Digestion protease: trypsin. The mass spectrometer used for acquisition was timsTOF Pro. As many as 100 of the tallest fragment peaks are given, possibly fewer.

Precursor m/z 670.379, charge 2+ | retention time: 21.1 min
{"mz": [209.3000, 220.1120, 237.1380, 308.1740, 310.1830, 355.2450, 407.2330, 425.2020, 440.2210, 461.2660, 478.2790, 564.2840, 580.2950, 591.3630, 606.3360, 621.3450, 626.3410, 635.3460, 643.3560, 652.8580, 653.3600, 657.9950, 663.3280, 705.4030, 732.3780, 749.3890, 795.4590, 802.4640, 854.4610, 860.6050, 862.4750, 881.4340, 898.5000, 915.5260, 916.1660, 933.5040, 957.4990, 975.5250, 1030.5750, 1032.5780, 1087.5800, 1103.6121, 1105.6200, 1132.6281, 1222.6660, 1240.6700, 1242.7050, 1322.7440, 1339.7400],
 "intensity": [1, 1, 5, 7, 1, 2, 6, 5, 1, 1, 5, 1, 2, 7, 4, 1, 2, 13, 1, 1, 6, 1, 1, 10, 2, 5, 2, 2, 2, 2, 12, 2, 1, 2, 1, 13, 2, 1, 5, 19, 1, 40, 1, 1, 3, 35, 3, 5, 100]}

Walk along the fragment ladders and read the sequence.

Charge 2+ and m/z 670.379 put the neutral mass of the precursor at 1338.743 Da.

Take water plus a proton (19.018) as the start and read the y series from the C-terminus:
y? 425.2020: +406.1842 = an unresolved gap
y? 635.3460: +210.1440 = a gap, perhaps L/I + P
y? 749.3890: +114.0430 = N
y? 862.4750: +113.0860 = L/I
y? 933.5040: +71.0290 = A
y? 1032.5780: +99.0740 = V
y? 1103.6121: +71.0341 = A
y? 1240.6700: +137.0579 = H
Whole peptide (MH+) minus the last y ion: 99.08 = V

b ions: N-terminus first, starting mass one proton (1.007):
b2 237.1380: +236.1307 = a gap, perhaps H + V
b3 308.1740: +71.0360 = A
b4 407.2330: +99.0590 = V
b5 478.2790: +71.0460 = A
b6 591.3630: +113.0840 = L/I
b7 705.4030: +114.0400 = N
b8 802.4640: +97.0610 = P
b10 1030.5750: +228.1110 = a gap, perhaps D + L/I, or E + V, or M + P
The last b ion falls 291.17 short of MH+ minus water, which corresponds to a gap, perhaps K + Y

Given the precursor mass, the b ion at 802.4640 and the y ion at 425.2020 break bonds that are 113.09 apart: L/I
Given the precursor mass, the b ion at 1030.5750 and the y ion at 425.2020 break bonds that are 115.02 apart: D

So far the sequence reads VHAVALNPLD(291.17 Da), with masses in place of the unread parts. Any L could be I.

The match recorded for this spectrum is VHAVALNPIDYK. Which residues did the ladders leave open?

Gap 291.17 -> YK (291.158)
The whole peptide comes to 1338.730 Da, against 1338.743 measured.

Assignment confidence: confident
Fragment assignments:
m/z 237.14: b_2
m/z 308.17: b_3
m/z 407.23: b_4
m/z 425.20: y_3
m/z 478.28: b_5
m/z 591.36: b_6
m/z 635.35: y_5
m/z 705.40: b_7
m/z 749.39: y_6
m/z 802.46: b_8
m/z 862.48: y_7
m/z 898.50: b_9-NH3
m/z 915.53: b_9
m/z 933.50: y_8
m/z 1030.58: b_10
m/z 1032.58: y_9
m/z 1103.61: y_10
m/z 1222.67: y_11-H2O
m/z 1240.67: y_11
m/z 1339.74: prec